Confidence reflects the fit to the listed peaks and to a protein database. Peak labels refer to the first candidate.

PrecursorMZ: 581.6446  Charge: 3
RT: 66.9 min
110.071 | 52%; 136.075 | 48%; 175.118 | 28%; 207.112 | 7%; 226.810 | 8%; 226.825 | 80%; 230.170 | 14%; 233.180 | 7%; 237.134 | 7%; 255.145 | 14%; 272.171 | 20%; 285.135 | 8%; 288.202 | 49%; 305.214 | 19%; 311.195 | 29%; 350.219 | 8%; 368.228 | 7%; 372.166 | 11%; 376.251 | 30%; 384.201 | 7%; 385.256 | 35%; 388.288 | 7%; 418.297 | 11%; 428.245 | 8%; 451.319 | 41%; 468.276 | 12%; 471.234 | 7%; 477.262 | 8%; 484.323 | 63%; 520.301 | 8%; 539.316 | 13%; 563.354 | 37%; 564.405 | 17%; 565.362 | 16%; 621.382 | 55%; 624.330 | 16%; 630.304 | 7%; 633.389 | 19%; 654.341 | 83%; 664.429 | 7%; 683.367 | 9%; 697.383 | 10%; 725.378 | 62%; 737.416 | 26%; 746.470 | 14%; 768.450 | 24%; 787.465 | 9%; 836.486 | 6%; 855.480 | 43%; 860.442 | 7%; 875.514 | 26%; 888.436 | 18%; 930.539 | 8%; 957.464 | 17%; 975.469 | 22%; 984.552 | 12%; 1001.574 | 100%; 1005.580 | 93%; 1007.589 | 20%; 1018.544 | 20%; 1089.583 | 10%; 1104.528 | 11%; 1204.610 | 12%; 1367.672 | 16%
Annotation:
- 175.118: y1
- 272.171: y2
- 385.256: y3
- 484.323: y4
- 621.382: y5
- 311.195: y5^2
- 768.450: y6
- 855.480: y7
- 428.245: y7^2
- 1018.544: y8
- 1089.583: y9
- 1204.610: y10
- 1367.672: y11
- 376.251: b1
- 539.316: b2
- 654.341: b3
- 725.378: b4
- 888.436: b5
- 975.469: b6
- 630.304: b8^2
- 255.145: y2-17
- 368.228: y3-17
- 957.464: b6-18
- 1104.528: b7-18
- 697.383: a4
- 860.442: a5
- 237.134: int(HV)
- 285.135: int(FH)
- 350.219: int(HVL)
- 372.166: int(SFH)
- 384.201: int(FHV)
- 471.234: int(SFHV)
- 110.071: imm. H
- 136.075: imm. Y
- 305.214: cleaved tag
Interpretation: [TMTpro]-AYDAYSFHVLPR 0.99
Modifications: a TMTpro tag on the N-terminus
Calculated monoisotopic mass: 1741.9112 Da
Precursor mass error: +0.4 ppm
Matched intensity: 55%
Neutral mass: 1741.912 Da
Order not shown by the fragments: none

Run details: Protein cleavage by trypsin. The experiment used Orbitrap Fusion Lumos as its mass spectrometer.